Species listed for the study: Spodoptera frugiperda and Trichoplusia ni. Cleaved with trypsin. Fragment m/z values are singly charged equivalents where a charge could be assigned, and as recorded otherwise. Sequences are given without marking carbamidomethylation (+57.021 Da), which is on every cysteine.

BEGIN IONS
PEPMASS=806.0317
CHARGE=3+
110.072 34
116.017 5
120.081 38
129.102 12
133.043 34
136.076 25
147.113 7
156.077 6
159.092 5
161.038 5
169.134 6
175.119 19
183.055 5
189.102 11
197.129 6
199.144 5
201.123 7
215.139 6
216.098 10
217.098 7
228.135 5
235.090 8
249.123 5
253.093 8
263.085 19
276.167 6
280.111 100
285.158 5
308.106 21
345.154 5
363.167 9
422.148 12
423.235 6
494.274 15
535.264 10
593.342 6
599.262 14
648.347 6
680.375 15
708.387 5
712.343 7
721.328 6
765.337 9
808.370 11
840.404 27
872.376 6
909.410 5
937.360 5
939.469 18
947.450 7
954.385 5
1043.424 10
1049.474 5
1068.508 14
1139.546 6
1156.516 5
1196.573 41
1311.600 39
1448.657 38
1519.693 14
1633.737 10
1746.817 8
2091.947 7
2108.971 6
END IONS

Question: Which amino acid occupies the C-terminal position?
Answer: The residue is arginine (R).

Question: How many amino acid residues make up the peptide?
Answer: It has 21 residues.

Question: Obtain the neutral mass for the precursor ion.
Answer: 2415.073 Da, i.e. (m/z − 1.00728) × 3.

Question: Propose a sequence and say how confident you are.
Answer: CFNTFINAHDGAEVCSVAFTR (high)

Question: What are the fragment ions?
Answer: 175.119 [y1], 276.167 [y2], 423.235 [y3], 494.274 [y4], 593.342 [y5], 680.375 [y6], 840.404 [y7], 939.469 [y8], 1068.508 [y9], 1139.546 [y10], 1196.573 [y11], 1311.600 [y12], 1448.657 [y13], 1519.693 [y14], 1633.737 [y15], 1746.817 [y16], 947.450 [y17(2+)], 2108.971 [y19], 308.106 [b2], 422.148 [b3], 808.370 [y15-18(2+)], 2091.947 [y19-17], 765.337 [b6-18], 133.043 [a1], 280.111 [a2], 216.098 [int(NT)], 228.135 [int(IN)], 249.123 [int(TF)], 253.093 [int(HD)], 345.154 [int(FNT-18)], 363.167 [int(FNT)], 110.072 [immonium H], 120.081 [immonium F]

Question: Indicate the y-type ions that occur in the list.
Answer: y1, y2, y3, y4, y5, y6, y7, y8, y9, y10, y11, y12, y13, y14, y15, y16, y17 and y19.

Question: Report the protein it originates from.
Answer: Cleavage stimulation factor 50 kDa subunit (LOC118278537, A0A9R0E576, Spodoptera frugiperda), residues 299 to 319.

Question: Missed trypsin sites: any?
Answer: Count: 0.